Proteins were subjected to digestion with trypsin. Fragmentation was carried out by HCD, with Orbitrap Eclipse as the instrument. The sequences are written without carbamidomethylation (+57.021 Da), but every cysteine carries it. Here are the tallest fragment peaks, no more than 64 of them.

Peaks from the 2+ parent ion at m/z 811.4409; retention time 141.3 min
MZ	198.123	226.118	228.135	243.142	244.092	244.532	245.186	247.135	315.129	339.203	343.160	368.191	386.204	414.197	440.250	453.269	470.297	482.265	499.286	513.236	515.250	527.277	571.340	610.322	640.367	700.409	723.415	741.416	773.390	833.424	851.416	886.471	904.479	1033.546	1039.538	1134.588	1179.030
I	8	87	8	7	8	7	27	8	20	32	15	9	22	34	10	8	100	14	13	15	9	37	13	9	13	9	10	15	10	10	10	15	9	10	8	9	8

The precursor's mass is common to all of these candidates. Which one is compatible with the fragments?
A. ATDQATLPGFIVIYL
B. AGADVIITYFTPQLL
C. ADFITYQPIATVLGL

Option B: AGADVIITYFTPQLL.

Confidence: confident
Peak identities: 198.123 -> int. PQ-CO | 226.118 -> int. PQ | 244.092 -> int. GAD | 245.186 -> y2 | 315.129 -> b4 | 339.203 -> int. PQL | 343.160 -> int. GADV | 386.204 -> a5 | 414.197 -> b5 | 440.250 -> int. TPQL | 453.269 -> y4-NH3 | 470.297 -> y4 | 499.286 -> a6 | 513.236 -> int. TYFT | 527.277 -> b6 | 571.340 -> y5 | 640.367 -> b7 | 700.409 -> y6-H2O | 741.416 -> b8 | 886.471 -> b9-H2O | 904.479 -> b9 | 1033.546 -> b10-H2O | 1134.588 -> b11-H2O